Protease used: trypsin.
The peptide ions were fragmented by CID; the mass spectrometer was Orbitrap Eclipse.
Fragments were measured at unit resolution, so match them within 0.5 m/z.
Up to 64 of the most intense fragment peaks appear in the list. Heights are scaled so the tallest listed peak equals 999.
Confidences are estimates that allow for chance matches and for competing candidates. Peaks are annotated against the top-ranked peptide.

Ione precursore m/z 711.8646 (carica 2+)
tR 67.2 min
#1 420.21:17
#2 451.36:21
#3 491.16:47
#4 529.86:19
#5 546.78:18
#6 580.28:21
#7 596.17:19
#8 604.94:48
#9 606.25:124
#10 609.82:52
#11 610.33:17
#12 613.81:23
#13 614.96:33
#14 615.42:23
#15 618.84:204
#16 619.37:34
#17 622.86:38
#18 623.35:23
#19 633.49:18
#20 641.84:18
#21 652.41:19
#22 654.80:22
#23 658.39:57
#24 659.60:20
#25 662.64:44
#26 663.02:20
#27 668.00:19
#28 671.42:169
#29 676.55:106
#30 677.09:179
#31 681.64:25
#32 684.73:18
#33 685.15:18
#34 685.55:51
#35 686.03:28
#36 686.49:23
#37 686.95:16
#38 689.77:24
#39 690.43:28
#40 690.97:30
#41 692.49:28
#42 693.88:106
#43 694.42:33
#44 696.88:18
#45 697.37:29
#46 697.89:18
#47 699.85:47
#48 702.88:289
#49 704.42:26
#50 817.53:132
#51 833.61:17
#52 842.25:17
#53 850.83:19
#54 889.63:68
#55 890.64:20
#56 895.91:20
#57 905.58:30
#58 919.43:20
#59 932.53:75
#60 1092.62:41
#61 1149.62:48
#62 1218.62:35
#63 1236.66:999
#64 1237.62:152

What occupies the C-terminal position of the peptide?
Alanine, written A.

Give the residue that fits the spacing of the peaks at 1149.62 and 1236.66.
Peak-to-peak difference 87.04; matches serine (S), residue mass 87.03.

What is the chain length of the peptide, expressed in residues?
The peptide is 11 residues long.

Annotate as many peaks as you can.
y5 491.16
y6 606.25
b4 704.42
b5 817.53
b6 932.53
b7 1092.62
b8 1149.62
b9 1236.66
b9-H2O 1218.62
a4 676.55
parent-H2O 2+ 702.88
b9 M+1 1237.62

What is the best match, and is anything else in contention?
(+304.21)-AQSLLDC(+57.02)GSPA
Certainty: very strong, 99%

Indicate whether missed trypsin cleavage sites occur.
There are none.

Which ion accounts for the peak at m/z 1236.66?
The peak at m/z 1236.66 comes from b9, that is, the first 9 residues (AQSLLDCGS), charge 1+.

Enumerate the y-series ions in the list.
y5 and y6.